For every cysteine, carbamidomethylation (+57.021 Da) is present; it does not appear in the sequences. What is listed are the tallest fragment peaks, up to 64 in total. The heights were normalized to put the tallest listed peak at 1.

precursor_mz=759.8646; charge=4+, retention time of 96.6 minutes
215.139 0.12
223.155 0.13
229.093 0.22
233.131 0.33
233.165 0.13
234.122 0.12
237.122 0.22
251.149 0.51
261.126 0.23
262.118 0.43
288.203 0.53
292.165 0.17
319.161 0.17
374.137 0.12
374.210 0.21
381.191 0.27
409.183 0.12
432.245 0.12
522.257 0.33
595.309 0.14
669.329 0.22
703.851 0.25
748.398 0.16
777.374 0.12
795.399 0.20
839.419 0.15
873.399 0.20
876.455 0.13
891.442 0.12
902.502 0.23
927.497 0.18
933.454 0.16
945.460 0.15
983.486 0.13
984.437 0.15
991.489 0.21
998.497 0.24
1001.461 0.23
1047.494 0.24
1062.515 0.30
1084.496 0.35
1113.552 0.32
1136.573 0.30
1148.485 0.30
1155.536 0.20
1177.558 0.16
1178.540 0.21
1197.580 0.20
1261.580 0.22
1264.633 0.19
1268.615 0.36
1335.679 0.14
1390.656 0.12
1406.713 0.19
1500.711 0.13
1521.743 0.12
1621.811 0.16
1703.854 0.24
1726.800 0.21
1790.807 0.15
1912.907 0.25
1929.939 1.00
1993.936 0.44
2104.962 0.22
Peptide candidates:
  GFGFITYKEPEM[Oxidation]VDAAQANRPHEIDGK | probable
PTMs: oxidation on M12
Monoisotopic mass: 3035.4447 Da
Error: -5.1 ppm
Explained intensity: 35%
Cleavages seen: 11 of 26
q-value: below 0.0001
Measured neutral mass: 3035.429 Da
Peak assignments: 319.161 -> y3; 432.245 -> y4; 795.399 -> y7; 1136.573 -> y10; 1264.633 -> y11; 1335.679 -> y12; 1406.713 -> y13; 703.851 -> y13 2+; 1521.743 -> y14; 1993.936 -> y18; 262.118 -> b3; 409.183 -> b4; 522.257 -> b9 2+; 777.374 -> y7-H2O; 1703.854 -> y16-CH4SO; 1929.939 -> y18-CH4SO; 2104.962 -> y19-H2O; 234.122 -> a3; 381.191 -> a4; 374.137 -> internal-PEM[Oxidation]

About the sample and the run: Sampled organism(s): Schistosoma mansoni. Conditions of this sample: material: male head; time: adult, 45 days after mouse infection; sex: male. Digestion of the proteins employed trypsin.